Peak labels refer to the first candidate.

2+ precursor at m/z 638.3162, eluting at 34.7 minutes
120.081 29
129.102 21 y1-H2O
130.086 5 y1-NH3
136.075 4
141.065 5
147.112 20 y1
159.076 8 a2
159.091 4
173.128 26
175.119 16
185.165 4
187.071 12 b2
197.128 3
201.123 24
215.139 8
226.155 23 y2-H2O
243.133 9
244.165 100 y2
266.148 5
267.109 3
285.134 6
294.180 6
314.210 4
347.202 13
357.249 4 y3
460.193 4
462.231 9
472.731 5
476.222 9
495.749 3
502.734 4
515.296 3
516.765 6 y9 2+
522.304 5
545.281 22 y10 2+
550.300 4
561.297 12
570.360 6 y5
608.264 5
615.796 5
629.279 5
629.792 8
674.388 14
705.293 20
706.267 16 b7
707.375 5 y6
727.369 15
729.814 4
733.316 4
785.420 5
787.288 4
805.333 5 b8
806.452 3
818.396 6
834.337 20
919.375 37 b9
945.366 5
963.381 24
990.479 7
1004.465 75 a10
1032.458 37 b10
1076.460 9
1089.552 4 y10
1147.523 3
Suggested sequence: GEGPEVDVNLPK plus a sodium ion in place of a proton (+21.982 Da), site not determined [high, 90%]
Source protein: Neuroblast differentiation-associated protein AHNAK (AHNAK, Q09666); Species: Homo sapiens

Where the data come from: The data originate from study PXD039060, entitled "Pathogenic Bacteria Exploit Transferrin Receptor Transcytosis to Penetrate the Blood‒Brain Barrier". In terms of species, the sample is from Homo sapiens. Experimental condition: strain: HBMEC (human brain microvascular endothelial cells). The protein sample was treated with trypsin for digestion. Run on Q Exactive HF, fragmented with HCD.